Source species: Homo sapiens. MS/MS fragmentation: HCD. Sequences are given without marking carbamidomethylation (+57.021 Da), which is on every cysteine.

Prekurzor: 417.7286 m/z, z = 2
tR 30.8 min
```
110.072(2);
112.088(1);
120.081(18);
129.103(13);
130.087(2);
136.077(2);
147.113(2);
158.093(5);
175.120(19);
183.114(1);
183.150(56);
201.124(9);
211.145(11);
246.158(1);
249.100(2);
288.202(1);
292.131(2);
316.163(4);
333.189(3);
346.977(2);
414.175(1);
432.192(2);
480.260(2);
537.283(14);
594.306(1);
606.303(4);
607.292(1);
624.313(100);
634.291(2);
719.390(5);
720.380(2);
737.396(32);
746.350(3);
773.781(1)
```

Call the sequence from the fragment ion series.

With m/z 417.7286 and charge 2+, the precursor has a neutral mass of 833.443 Da.

y series, reading in from the C-terminus, initial value water plus a proton (19.018):
y1 175.120: +156.102 = R
y2 246.158: +71.038 = A
y3 333.189: +87.031 = S
y4 480.260: +147.071 = F
y5 537.283: +57.023 = G
y6 624.313: +87.030 = S
y7 737.396: +113.083 = L/I
What remains between the final y ion and the whole peptide (MH+)? 97.05 = P

Peptide: PLSGFSAR | calculated mass: 833.440 Da. Telling L from I takes more than these masses.

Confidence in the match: near certain
Peak assignments: 112.088 is immonium R-17; 120.081 is immonium F; 158.093 is y1-17; 175.120 is y1; 183.114 is internal LS-18; 183.150 is a2; 201.124 is internal LS; 211.145 is b2; 246.158 is y2; 292.131 is internal SGF; 316.163 is y3-17; 333.189 is y3; 480.260 is y4; 537.283 is y5; 606.303 is y6-18; 607.292 is y6-17; 624.313 is y6; 719.390 is y7-18; 737.396 is y7